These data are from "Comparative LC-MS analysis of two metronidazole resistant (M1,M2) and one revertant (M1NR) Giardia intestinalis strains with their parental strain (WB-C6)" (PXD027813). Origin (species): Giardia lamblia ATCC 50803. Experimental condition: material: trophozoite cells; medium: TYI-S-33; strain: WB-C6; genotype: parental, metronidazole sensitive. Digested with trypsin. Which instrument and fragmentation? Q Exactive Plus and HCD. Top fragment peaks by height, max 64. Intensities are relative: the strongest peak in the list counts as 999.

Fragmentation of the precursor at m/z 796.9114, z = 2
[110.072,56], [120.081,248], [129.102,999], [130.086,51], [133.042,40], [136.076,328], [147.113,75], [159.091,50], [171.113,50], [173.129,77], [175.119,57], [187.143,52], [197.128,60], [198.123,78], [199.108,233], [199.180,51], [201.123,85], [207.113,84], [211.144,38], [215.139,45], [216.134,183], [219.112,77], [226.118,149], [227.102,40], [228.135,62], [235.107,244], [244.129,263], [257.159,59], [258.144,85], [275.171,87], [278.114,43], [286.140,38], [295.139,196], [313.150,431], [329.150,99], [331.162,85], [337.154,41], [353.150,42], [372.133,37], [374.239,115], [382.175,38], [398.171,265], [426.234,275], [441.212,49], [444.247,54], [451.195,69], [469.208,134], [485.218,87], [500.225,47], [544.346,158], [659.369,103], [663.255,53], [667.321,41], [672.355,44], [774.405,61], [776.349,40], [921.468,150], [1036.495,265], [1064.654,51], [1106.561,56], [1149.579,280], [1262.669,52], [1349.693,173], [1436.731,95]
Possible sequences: {"(cam)-VSSILDFDDGLVQK": "fairly high, 85%"}
Mass error: -0.7 ppm | Intensity explained: 62% | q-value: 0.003 | Stretches of unproven order: G10-L11
Matched peaks: 120.081 = immonium F, 129.102 = a1, 130.086 = y1-NH3, 147.113 = y1, 171.113 = int(GL), 173.129 = int(SI-CO), 201.123 = int(SI), 216.134 = a2, 226.118 = b2-H2O, 228.135 = int(VQ), 244.129 = b2, 257.159 = y2-H2O, 258.144 = y2-NH3, 275.171 = y2, 286.140 = int(DGL), 313.150 = b3-H2O, 331.162 = b3, 374.239 = y3, 426.234 = b4-H2O, 444.247 = b4, 544.346 = y5, 659.369 = y6, 672.355 = b6, 774.405 = y7, 921.468 = y8, 1036.495 = y9, 1149.579 = y10, 1262.669 = y11, 1349.693 = y12, 1436.731 = y13